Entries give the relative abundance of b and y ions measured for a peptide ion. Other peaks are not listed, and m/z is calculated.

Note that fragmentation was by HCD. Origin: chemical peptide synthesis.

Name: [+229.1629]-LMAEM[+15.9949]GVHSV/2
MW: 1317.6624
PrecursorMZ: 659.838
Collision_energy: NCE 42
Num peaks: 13
118.09 3 y1
205.12 12 y2
342.18 56 y3
343.25 63 b1
441.25 1 y4
474.29 67 b2
498.27 4 y5
545.33 68 b3
557.78 3 b8^2
674.37 100 b4
821.41 18 b5
878.43 41 b6
977.50 12 b7

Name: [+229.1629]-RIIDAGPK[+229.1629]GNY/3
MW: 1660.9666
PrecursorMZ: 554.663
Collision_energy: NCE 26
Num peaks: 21
182.08 3 y1
193.64 2 b1^2
296.12 1 y2
306.72 2 b3^2
364.24 100 b4^2
399.76 7 b5^2
404.23 6 y5^2
428.27 9 b6^2
432.74 5 y6^2
468.26 1 y7^2
476.79 2 b7^2
655.42 7 b8^2
683.93 3 b9^2
727.47 4 b4
740.95 5 b10^2
798.50 2 b5
807.46 6 y5
855.52 3 b6
864.48 7 y6
935.51 35 y7
1050.54 2 y8

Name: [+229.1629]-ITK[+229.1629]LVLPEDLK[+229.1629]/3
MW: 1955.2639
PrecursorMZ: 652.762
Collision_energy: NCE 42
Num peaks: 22
343.25 19 b1
376.28 37 y1
401.28 44 b3^2
415.74 6 y5^2
457.83 100 b4^2
489.36 56 y2
507.36 82 b5^2
563.90 27 b6^2
604.39 17 y3
676.95 2 b8^2
733.43 8 y4
734.46 9 b9^2
756.99 1 y9^2
801.56 7 b3
807.52 3 y10^2
830.48 41 y5
914.64 8 b4
943.57 9 y6
1013.71 7 b5
1042.63 3 y7
1126.80 3 b6
1155.72 1 y8

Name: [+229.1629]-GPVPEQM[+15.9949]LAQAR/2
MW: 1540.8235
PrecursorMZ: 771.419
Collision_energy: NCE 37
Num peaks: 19
175.12 34 y1
246.16 7 y2
287.19 52 b1
374.21 6 y3
384.24 13 b2
445.25 9 y4
483.31 100 b3
530.27 3 y9^2
558.34 10 y5
580.37 1 b4
705.37 1 y6
709.41 22 b5
833.43 3 y7
837.47 16 b6
984.50 3 b7
1059.53 7 y9
1097.59 1 b8
1168.62 2 b9
1255.65 2 y11

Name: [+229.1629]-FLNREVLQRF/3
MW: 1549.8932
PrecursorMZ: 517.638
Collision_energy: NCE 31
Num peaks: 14
166.09 43 y1
377.24 29 b1
380.74 43 b4^2
445.26 29 b5^2
450.25 43 y3
490.32 57 b2
494.79 57 b6^2
551.33 100 b7^2
563.33 100 y4
587.84 29 y9^2
604.37 29 b3
615.36 100 b8^2
662.40 86 y5
791.44 71 y6

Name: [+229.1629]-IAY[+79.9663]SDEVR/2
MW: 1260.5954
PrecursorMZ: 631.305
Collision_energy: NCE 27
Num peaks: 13
175.12 44 y1
274.19 100 y2
343.25 29 b1
403.23 78 y3
414.29 6 b2
605.29 2 y5
657.32 4 b3
744.35 2 b4
848.32 2 y6
859.38 40 b5
919.36 13 y7
988.42 40 b6
1087.49 15 b7

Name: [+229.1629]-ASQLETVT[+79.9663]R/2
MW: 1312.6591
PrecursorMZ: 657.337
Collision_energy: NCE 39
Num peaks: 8
175.12 69 y1
301.21 42 b1
388.24 18 b2
516.30 72 b3
629.38 66 b4
758.42 100 b5
859.47 50 b6
958.54 12 b7

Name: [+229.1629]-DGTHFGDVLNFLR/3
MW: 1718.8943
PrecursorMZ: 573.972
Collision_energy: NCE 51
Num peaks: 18
175.12 48 y1
288.20 7 y2
320.67 21 b4^2
345.20 48 b1
394.20 3 b5^2
402.22 74 b2
422.71 5 b6^2
435.27 6 y3
480.22 22 b7^2
503.27 100 b3
549.31 7 y4
640.33 14 b4
662.40 6 y5
761.47 9 y6
876.49 1 y7
933.52 4 y8
959.44 1 b7
1080.58 1 y9

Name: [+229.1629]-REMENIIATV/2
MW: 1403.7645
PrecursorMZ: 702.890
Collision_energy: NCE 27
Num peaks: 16
118.09 1 y1
219.13 23 y2
290.17 5 y3
403.26 1 y4
445.22 6 b5^2
501.77 32 b6^2
515.31 2 b2
558.31 76 b7^2
593.83 100 b8^2
644.35 70 b9^2
646.35 1 b3
775.40 3 b4
889.44 3 b5
1002.52 8 b6
1115.61 11 b7
1186.65 11 b8

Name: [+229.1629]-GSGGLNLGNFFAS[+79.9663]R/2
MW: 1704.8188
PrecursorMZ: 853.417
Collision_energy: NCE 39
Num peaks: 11
175.12 82 y1
287.19 22 b1
374.22 13 b2
431.25 15 b3
488.27 40 b4
601.35 31 b5
715.39 100 b6
828.48 28 b7
885.50 21 b8
999.54 42 b9
1146.61 20 b10